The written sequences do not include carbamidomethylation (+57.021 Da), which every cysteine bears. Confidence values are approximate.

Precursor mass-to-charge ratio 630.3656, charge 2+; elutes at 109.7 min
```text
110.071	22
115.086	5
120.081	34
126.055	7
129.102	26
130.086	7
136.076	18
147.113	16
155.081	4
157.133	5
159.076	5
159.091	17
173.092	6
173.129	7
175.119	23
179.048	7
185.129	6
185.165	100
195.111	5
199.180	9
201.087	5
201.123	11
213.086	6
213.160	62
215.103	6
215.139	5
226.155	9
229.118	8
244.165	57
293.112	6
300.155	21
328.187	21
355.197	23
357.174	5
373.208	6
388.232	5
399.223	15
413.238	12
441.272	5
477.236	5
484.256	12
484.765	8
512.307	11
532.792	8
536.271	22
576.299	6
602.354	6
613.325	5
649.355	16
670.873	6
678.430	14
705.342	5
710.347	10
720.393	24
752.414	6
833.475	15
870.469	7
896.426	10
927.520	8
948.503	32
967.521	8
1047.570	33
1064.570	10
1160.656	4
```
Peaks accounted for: 185.165 [a2], 213.160 [b2], 244.165 [y2], 1047.570 [y9], 948.503 [y8], 129.102 [y1-H2O], 720.393 [y6], 355.197 [y3-H2O], 536.271 [y4], 328.187 [internal LVD], 300.155 [internal DLA], 136.076 [immonium Y], 649.355 [y5], 147.113 [y1], 399.223 [internal VDLA], 833.475 [y7], 413.238 [internal DLAI], 201.123 [internal DL-CO], 226.155 [y2-H2O], 229.118 [internal DL], 130.086 [y1-NH3], 215.103 [internal VD], 373.208 [y3], 185.129 [internal LA], 293.112 [internal YE], 477.236 [internal AIYE], 157.133 [internal LA-CO], 441.272 [internal LVDL], 1160.656 [y10]
Top candidate: VLVDLAIYEPK
Estimated confidence: 0.99
Could also be: none found
Modified residues: none; Chemical formula: C60H98N12O17; Calculated mass: 1258.7173 Da; Mass error: -0.5 ppm; Organism: Mus musculus

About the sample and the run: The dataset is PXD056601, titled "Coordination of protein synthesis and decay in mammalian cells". The biological material was derived from Mus musculus. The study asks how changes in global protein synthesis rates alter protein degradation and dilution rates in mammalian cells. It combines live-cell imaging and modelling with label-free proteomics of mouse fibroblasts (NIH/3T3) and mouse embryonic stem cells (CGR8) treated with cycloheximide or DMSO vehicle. The protease here was trypsin. How were the spectra acquired? On Orbitrap Exploris 480, using HCD.